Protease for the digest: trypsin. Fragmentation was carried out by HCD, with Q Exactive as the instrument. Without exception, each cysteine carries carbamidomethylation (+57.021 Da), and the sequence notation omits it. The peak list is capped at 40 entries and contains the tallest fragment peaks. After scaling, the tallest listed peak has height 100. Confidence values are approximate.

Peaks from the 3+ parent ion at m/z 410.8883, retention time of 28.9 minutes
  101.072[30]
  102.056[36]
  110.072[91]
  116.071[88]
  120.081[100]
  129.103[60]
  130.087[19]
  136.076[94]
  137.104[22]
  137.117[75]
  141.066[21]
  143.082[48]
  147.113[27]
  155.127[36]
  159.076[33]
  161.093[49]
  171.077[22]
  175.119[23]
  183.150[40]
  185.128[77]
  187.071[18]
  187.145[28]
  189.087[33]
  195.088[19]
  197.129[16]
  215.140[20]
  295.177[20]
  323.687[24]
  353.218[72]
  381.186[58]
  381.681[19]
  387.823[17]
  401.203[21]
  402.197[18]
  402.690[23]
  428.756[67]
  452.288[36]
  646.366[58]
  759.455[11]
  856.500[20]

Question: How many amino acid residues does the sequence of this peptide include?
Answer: 12 residues long.

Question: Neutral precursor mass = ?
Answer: From (m/z − 1.00728) × 3 we get 1229.643 Da.

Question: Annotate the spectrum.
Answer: 185.128 is y1 +R(+10); 353.218 is y3 +PA; 452.288 is y4 +V; 295.177 is y5^2 +H; 646.366 is y6 +G; 323.687 is y6^2; 759.455 is y7 +L; 856.500 is y8 +P; 428.756 is y8^2; 189.087 is b2 +ST; 171.077 is b2-H2O; 381.186 is b8-H2O^2; 161.093 is a2; 141.066 is int TG-H2O; 159.076 is int TG; 187.071 is int GE; 195.088 is int GH; 197.129 is int VP; 102.056 is imm E; 110.072 is imm H

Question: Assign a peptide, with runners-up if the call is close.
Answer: STGEPLGHVPAR(+10) (firm)

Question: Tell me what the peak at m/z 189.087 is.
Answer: The ion b2 gives the peak at m/z 189.087; it corresponds to the first 2 residues (ST), charge 1+.

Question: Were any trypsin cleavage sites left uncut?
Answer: Zero.